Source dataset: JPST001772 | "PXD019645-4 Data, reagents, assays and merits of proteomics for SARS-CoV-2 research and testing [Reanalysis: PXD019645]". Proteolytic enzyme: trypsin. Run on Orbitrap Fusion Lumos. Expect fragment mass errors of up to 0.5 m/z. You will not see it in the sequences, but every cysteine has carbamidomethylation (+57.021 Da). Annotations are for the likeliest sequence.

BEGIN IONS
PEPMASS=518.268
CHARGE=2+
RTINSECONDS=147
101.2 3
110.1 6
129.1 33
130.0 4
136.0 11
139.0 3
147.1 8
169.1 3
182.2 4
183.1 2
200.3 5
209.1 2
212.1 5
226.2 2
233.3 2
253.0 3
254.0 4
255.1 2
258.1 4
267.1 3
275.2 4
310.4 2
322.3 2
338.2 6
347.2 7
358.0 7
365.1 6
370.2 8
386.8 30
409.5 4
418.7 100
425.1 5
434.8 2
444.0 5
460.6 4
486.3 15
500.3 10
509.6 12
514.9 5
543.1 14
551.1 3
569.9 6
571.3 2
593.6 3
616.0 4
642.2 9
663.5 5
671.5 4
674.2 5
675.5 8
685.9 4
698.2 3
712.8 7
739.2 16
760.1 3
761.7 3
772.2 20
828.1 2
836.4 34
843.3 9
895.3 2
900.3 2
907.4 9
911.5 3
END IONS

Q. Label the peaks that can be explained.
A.
m/z 129.1: y1-H2O
m/z 136.0: immonium Y
m/z 147.1: y1
m/z 347.2: y3-H2O
m/z 365.1: y3
m/z 370.2: y6(2+)
m/z 418.7: y7(2+)
m/z 642.2: y5
m/z 739.2: y6
m/z 836.4: y7
m/z 907.4: y8

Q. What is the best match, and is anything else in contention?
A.
1. KAPPNYAM[+15.9949]K 99%